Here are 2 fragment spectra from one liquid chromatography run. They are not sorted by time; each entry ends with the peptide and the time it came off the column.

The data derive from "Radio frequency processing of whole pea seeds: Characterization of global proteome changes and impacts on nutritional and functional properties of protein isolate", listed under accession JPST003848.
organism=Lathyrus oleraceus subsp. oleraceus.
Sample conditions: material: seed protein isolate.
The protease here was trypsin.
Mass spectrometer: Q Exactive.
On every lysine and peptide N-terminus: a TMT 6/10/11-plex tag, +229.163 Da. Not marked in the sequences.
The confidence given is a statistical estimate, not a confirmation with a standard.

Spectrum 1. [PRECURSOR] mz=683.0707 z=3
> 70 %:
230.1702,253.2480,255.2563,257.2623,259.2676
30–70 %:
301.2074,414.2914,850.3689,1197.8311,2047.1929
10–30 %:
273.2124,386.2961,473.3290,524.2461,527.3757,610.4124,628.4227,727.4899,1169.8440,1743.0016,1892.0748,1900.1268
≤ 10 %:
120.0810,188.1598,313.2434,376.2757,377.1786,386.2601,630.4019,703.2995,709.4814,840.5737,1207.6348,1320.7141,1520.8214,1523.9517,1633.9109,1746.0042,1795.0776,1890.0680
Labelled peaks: {"F immonium": 120.0810, "tag ion": 230.1702, "a1+": 273.2124, "b1+": 301.2074, "a2+": 386.2961, "b2+": 414.2914, "y4+": 524.2461, "b3+": 527.3757, "b4-H2O+": 610.4124, "b4+": 628.4227, "b5-H2O+": 709.4814, "b5+": 727.4899, "b6+": 840.5737, "y7+": 850.3689, "a7+": 1169.8440, "b7+": 1197.8311, "y8+": 1207.6348, "y9+": 1320.7141, "y11+": 1520.8214, "b10+": 1523.9517, "y12+": 1633.9109, "b12+": 1795.0776, "prec+": 2047.1929}
ID: AILTVLKPNDRDSF
Probability: 99%
Elution time: 63.7 minutes

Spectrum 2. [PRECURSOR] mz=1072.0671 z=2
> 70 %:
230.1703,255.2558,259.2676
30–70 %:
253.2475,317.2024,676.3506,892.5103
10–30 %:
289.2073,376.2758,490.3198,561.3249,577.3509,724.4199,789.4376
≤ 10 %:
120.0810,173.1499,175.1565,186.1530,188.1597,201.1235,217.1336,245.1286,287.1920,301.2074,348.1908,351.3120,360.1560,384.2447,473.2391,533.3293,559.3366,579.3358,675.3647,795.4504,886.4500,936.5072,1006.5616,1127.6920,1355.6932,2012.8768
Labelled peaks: {"F immonium": 120.0810, "internal PF-CO": 217.1336, "tag ion": 230.1703, "internal PF": 245.1286, "a1+": 289.2073, "b1+": 317.2024, "internal IFS": 348.1908, "internal PFN(deam)": 360.1560, "y1+": 376.2758, "internal PFN(deam)I": 473.2391, "y2+": 490.3198, "a3+": 533.3293, "y3-H2O+": 559.3366, "b3+": 561.3249, "y3+": 577.3509, "b4+": 676.3506, "y4+": 724.4199, "b5+": 789.4376, "y5+": 795.4504, "y6+": 892.5103, "b6+": 936.5072, "y7+": 1006.5616}
ID: SPFN(deam)IFSNNPAFSNK
Probability: 99%
Elution time: 73.9 minutes